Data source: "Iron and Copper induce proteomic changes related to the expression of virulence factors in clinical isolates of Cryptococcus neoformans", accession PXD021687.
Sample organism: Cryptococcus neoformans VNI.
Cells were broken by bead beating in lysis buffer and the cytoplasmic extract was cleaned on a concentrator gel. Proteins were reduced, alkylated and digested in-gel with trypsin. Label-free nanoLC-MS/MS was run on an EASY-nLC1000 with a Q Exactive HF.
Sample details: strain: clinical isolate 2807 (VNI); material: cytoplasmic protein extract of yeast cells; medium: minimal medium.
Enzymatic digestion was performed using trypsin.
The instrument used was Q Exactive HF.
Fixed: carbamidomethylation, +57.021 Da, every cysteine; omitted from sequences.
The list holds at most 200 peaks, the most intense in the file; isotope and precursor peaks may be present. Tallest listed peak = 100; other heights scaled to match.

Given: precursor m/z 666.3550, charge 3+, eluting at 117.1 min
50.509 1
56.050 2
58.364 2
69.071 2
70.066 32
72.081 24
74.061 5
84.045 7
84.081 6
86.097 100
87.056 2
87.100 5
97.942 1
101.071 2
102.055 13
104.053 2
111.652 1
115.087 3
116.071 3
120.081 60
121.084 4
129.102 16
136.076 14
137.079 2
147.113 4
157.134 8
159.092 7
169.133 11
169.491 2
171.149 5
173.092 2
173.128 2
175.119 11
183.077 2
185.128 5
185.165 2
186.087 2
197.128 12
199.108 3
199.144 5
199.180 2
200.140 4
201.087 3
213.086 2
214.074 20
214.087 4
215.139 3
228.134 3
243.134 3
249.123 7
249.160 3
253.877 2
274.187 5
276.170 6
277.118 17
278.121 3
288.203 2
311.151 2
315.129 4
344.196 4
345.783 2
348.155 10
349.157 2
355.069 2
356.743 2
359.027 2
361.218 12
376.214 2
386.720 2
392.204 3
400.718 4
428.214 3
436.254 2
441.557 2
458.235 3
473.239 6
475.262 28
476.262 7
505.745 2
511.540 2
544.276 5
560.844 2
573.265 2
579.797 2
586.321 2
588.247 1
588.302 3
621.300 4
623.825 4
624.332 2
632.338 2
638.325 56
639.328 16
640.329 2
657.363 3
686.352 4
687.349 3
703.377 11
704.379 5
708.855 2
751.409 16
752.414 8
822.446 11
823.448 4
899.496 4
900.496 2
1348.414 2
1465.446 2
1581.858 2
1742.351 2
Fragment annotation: 70.066 [immonium P], 72.081 [immonium V], 84.045 [immonium E-H2O], 84.081 [immonium K-NH3], 86.097 [immonium L/I], 87.056 [immonium N], 87.100 [immonium L/I 13C], 102.055 [immonium E], 120.081 [immonium F], 121.084 [immonium F 13C], 136.076 [immonium Y], 137.079 [immonium Y 13C], 157.134 [internal-AL-CO], 169.133 [internal-PV-CO], 173.092 [internal-EA-CO], 175.119 [y_1], 183.077 [internal-EA-H2O], 185.128 [internal-AL], 186.087 [internal-AN], 197.128 [internal-PV], 200.140 [internal-NL-CO], 201.087 [internal-EA], 228.134 [internal-NL], 249.123 [internal-FE-CO], 274.187 [y_2], 276.170 [b_2], 277.118 [internal-FE], 278.121 [internal-FE 13C], 311.151 [y_5-NH3 2+], 315.129 [internal-EAN], 344.196 [y_3-NH3], 348.155 [internal-FEA], 349.157 [internal-FEA 13C], 361.218 [y_3], 392.204 [b_7-NH3 2+], 400.718 [b_7 2+], 428.214 [internal-EANL], 458.235 [b_4-H2O], 473.239 [internal-PVFE], 475.262 [y_4], 476.262 [y_4 13C], 544.276 [internal-PVFEA], 573.265 [b_5-NH3], 579.797 [b_10-NH3 2+], 588.302 [b_10 2+], 621.300 [y_5-NH3], 623.825 [b_11 2+], 624.332 [b_11 2+ 13C], 638.325 [y_5], 639.328 [y_5 13C], 640.329 [y_5 13C2], 657.363 [internal-PVFEAL], 686.352 [b_6-NH3], 687.349 [b_6-NH3 13C], 703.377 [b_6], 704.379 [b_6 13C], 751.409 [y_6], 752.414 [y_6 13C], 822.446 [y_7], 823.448 [y_7 13C], 899.496 [b_8], 900.496 [b_8 13C]
Best candidate: FKEANLPVFEALYNSVR, probability 99%
Chemical formula: C93H141N23O26 | Calculated monoisotopic mass: 1996.0418 Da | Mass error: +0.7 ppm | Share of listed intensity explained: 81% | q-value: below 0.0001 | Measured neutral mass: 1996.043 Da